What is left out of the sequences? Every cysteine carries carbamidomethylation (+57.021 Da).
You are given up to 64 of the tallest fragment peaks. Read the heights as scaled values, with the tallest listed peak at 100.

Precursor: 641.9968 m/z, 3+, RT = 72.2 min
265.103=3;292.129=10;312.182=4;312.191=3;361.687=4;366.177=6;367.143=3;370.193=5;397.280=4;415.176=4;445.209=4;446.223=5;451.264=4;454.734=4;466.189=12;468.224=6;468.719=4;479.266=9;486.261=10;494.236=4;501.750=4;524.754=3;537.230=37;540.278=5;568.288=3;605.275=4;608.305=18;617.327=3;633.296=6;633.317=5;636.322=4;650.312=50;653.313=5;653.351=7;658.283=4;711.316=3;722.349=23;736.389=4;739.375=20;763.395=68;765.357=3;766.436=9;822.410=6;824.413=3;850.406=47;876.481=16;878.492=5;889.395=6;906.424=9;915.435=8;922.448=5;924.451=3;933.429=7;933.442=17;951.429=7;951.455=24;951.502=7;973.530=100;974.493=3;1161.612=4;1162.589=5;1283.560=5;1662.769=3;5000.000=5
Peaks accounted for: {"312.191": "TPL internal", "366.177": "b3", "451.264": "a4", "466.189": "y3", "479.266": "b4", "494.236": "HIEN internal", "524.754": "b9^2", "537.230": "y4", "608.305": "b5", "636.322": "precursor-17^3", "650.312": "y5", "722.349": "b6", "763.395": "y6", "822.410": "a7", "850.406": "b7", "876.481": "y7", "933.442": "b8-18", "951.455": "b8", "973.530": "y8"}
Matches:
1. DLHIENQTPLLIACMR (99%)
Modified residues: only the fixed ones | Formula: C82H138N24O25S2 | Monoisotopic mass: 1922.9706 Da | Error: -1.1 ppm | Bond coverage: 11 of 15 | Neutral mass: 1922.969 Da

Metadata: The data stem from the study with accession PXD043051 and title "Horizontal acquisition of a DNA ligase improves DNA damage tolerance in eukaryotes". The sample was taken from Adineta vaga. Proteins were proteolysed with trypsin. MS/MS acquired on timsTOF Pro.